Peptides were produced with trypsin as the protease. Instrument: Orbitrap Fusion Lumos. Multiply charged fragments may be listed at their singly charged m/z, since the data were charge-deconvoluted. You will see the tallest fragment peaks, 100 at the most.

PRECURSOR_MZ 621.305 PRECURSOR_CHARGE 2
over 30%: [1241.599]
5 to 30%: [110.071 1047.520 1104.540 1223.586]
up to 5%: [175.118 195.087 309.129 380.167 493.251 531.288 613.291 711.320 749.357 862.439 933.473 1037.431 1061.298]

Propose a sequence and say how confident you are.
HGNALW(+31.99)LNER
Reliability: good, 90%

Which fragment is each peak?
175.118: y1 | 531.288: y4 | 749.357: y5 | 862.439: y6 | 933.473: y7 | 1047.520: y8 | 1104.540: y9 | 195.087: b2 | 309.129: b3 | 380.167: b4 | 493.251: b5 | 711.320: b6 | 1241.599: precursor | 110.071: imm H

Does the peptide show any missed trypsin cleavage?
None were missed.